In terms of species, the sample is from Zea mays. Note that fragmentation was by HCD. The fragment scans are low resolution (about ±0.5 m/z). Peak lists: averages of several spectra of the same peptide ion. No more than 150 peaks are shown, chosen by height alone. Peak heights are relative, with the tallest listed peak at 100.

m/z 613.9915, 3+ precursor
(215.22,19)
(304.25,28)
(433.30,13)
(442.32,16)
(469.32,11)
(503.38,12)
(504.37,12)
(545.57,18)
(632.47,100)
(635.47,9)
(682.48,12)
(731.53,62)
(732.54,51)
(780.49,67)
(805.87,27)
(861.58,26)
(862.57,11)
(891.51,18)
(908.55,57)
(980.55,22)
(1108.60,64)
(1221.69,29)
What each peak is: 304.25 y2 +ER | 780.49 y6 | 908.55 y7 +Q | 1108.60 y9 +EA | 1221.69 y10 +L | 805.87 y13^2 +FEI | 861.58 b7 | 891.51 y7-17 | 862.57 b7 M+1
Sequences that fit:
  TKFEILEAQEPIHER - confident, 99%
Modifications: none; Formula: C82H130N22O26; Calculated mass: 1838.9527 Da; Cleavages seen: 7 of 14